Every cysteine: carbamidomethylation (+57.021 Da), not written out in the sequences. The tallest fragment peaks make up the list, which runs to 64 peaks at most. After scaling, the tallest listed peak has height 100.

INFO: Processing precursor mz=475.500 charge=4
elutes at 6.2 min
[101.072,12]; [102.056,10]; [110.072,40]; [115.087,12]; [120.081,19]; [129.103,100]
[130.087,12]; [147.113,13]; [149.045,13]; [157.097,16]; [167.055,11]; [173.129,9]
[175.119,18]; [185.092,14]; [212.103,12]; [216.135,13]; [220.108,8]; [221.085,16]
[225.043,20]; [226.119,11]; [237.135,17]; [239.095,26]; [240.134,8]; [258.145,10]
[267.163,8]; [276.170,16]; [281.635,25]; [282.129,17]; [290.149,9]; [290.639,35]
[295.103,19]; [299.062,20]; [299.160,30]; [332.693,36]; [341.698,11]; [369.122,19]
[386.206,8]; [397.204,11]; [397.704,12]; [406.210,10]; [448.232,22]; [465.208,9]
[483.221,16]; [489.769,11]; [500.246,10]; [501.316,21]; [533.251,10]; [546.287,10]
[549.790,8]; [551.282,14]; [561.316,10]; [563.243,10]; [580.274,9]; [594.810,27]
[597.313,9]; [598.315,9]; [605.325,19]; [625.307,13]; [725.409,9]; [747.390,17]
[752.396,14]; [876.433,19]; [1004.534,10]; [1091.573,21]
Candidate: QEKNPLPSKETIEQEK as its M+1 isotope [45%] / Q[+0.9840]EKNPLPSKETIEQEK [35%] / QEKN[+0.9840]PLPSKETIEQEK [5%]
Source protein: Thymosin beta-4 (TMSB4X, P62328) | Position in protein: 24-39 | Organism: Homo sapiens | Precursor neutral mass: 1897.971 Da (M+1 peak)
Annotation for the leading candidate: 101.072 -> a1+, 102.056 -> immonium E, 129.103 -> y1-H2O+, 130.087 -> y1-NH3+, 147.113 -> y1+, 185.092 -> b3-NH3++, 258.145 -> y2-H2O+, 290.149 -> b5-H2O++, 290.639 -> b5-NH3++, 386.206 -> b3+, 483.221 -> b4-NH3+, 500.246 -> b4+, 533.251 -> y4+, 546.287 -> y9++, 580.274 -> b5-NH3+, 594.810 -> y10++, 747.390 -> y6+, 876.433 -> y7+, 1004.534 -> y8+, 1091.573 -> y9+

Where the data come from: The sample material stems from Homo sapiens. Fragmented by HCD.